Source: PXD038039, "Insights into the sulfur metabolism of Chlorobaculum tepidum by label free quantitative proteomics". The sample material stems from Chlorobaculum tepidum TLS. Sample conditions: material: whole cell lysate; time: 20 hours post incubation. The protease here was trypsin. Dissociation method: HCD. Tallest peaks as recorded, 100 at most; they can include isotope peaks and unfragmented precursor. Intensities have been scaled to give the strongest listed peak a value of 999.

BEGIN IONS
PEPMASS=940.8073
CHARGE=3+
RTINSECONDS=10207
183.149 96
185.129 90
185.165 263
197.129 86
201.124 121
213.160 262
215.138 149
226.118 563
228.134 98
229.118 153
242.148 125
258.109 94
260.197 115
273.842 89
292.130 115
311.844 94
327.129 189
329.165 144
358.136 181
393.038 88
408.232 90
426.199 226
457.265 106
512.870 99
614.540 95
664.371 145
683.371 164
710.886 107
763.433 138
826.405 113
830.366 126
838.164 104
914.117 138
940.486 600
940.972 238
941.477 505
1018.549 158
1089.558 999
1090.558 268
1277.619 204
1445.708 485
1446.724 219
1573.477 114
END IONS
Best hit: IVINDQYSTVELPAGMPNDVFQELK
ID confidence: fairly confident
Runners-up: none found
Mods: none
Chemical formula: C126H198N30O41S
Precursor error: -1.8 ppm
Bond coverage: 8 of 24
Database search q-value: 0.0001
Source protein: ATP-dependent RNA helicase DeaD (deaD-1, Q8KET5)
Residues: 546-570
Organism: Chlorobaculum tepidum
Ions assigned:
a2	185.165
int(TV)	201.124
b2	213.160
int(PAG)	226.118
int(IN)	228.134
int(VE)	229.118
int(QE)	258.109
y2	260.197
int(QY)	292.130
int(PND)	327.129
int(NDQ)	358.136
int(PNDV)	426.199
y5	664.371
b6	683.371
y6	763.433
y9	1089.558
y9 13C	1090.558
y11	1277.619
y13	1445.708
y13 13C	1446.724